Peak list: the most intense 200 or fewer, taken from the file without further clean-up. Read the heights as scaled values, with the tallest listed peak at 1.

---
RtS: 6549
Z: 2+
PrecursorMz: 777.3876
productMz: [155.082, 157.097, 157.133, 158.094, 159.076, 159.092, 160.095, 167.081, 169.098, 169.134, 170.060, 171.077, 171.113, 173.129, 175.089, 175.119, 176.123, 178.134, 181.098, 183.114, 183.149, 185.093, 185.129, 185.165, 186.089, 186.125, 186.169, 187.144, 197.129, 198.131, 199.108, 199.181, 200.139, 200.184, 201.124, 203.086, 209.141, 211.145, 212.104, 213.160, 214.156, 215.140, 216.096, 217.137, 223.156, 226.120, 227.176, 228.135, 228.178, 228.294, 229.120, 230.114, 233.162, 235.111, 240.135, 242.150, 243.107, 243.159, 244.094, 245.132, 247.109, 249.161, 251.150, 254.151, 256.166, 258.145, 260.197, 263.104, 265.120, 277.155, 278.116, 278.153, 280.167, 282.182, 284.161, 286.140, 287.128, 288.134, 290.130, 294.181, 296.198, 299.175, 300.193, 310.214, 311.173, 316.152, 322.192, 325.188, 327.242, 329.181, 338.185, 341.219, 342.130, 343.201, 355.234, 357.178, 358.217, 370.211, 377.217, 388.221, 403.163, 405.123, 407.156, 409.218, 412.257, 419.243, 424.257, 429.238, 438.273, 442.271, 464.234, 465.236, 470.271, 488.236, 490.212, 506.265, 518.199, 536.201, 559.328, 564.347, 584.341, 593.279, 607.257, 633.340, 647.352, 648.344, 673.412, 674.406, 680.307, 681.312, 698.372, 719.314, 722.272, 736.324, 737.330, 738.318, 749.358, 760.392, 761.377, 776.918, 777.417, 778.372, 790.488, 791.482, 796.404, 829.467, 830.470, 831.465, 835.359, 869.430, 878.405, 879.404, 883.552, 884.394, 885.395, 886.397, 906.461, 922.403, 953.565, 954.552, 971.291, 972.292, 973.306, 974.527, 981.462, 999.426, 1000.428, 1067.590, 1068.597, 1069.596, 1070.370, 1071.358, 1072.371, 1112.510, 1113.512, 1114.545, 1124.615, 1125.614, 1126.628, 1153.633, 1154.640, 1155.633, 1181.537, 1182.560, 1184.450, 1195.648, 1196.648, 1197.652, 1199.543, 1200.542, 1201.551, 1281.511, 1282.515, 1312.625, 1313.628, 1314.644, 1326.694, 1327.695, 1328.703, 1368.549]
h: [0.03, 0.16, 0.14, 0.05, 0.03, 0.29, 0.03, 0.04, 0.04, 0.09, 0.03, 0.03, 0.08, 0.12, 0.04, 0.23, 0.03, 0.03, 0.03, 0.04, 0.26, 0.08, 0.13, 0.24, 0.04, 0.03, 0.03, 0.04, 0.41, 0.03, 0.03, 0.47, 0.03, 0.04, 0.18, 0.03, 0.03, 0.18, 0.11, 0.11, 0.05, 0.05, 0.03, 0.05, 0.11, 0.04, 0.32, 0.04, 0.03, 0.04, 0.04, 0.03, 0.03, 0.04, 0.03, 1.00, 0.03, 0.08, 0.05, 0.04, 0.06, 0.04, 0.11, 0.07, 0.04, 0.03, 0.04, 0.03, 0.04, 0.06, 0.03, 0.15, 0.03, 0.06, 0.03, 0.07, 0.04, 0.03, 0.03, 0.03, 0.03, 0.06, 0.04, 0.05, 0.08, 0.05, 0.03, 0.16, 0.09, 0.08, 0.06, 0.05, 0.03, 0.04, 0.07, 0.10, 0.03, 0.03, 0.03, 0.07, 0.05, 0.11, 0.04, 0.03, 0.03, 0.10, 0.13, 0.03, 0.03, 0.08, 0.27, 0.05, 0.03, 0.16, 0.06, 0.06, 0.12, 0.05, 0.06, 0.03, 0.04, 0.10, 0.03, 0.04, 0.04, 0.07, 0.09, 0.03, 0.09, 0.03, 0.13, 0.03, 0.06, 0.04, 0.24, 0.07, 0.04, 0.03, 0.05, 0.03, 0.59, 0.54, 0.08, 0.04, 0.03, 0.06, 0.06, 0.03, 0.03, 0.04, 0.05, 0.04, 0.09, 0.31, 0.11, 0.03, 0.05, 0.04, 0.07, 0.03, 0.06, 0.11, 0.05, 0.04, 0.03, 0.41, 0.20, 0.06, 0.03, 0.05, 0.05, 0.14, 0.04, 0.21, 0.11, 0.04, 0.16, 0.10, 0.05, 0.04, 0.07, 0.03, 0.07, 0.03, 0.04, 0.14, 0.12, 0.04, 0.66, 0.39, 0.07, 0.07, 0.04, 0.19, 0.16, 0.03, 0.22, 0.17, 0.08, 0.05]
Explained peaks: y2 at 278.15; y3 at 464.23; y4 at 593.28; y5 at 680.31; y6 at 737.33; y7 at 884.39; y8 at 999.43; y9 at 1112.51; y10 at 1199.54; y11 at 1312.63; b3 at 242.15; b4 at 355.23; b5 at 442.27; y6-H2O at 719.31; y10-H2O at 1181.54; b5-H2O at 424.26; a3 at 214.16; a4 at 327.24; int. VIS-H2O at 282.18; int. VIS at 300.19; int. SID at 316.15; int. SEW at 403.16; int. DFGS at 407.16; int. ISID at 429.24; Imm-W at 159.09; Imm-W 13C at 160.10; y3 13C at 465.24; y5 13C at 681.31; y7 13C at 885.40; y7 13C2 at 886.40; y8 13C at 1000.43; y9 13C at 1113.51; y10 13C at 1200.54; y10 13C2 at 1201.55; y11 13C at 1313.63
Proposed peptides: {"AAVISIDFGSEWMK": 0.99}
PTMs: none; Calculated monoisotopic mass: 1552.7596 Da; Bond coverage: 10 of 13; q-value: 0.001; Source protein: Hypoxia up-regulated protein 1 (101746297, A0A1L6UW57); Protein's organism: Bombyx mori; Neutral mass: 1552.761 Da; Cleavage: one end was not made by the enzyme

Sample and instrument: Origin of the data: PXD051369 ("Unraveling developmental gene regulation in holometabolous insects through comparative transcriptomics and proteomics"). The sample was sourced from Bombyx mori. The sample: material: whole animal; time: egg, freshly laid (white); stage: egg. Protease for the digest: trypsin. The fragmentation method was HCD, and the measurements were made on Orbitrap Exploris 480.